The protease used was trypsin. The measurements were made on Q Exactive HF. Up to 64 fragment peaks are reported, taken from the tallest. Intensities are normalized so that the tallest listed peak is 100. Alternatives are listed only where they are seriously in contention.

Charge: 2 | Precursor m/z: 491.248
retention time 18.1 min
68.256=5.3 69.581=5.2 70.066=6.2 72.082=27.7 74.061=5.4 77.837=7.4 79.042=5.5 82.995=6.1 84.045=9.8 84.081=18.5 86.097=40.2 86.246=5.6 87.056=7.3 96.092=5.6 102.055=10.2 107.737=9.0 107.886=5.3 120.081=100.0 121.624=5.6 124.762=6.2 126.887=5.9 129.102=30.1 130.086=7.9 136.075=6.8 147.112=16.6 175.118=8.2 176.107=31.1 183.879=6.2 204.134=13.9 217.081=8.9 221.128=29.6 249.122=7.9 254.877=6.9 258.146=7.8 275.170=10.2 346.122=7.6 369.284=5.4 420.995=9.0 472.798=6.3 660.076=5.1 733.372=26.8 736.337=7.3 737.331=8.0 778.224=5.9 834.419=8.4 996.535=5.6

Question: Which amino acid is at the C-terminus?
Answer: It is lysine (K).

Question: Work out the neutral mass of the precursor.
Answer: Neutral mass: 980.481 Da; formula: (m/z − 1.00728) × 2.

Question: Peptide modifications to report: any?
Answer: Negative.

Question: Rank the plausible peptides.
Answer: FTSEELQK, probability 95%

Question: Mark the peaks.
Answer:
| m/z | ion |
|---|---|
| 74.061 | immonium T |
| 84.045 | immonium E-H2O |
| 84.081 | immonium K-NH3 |
| 86.097 | immonium L/I |
| 102.055 | immonium E |
| 120.081 | immonium F |
| 129.102 | y1-H2O |
| 130.086 | y1-NH3 |
| 147.112 | y1 |
| 217.081 | internal-SE |
| 221.128 | a2 |
| 249.122 | b2 |
| 258.146 | y2-NH3 |
| 275.170 | y2 |
| 346.122 | internal-SEE |
| 733.372 | y6 |
| 834.419 | y7 |

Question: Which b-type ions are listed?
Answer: b2.

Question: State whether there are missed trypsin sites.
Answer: Zero.

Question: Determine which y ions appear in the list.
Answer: y1, y2, y6 and y7.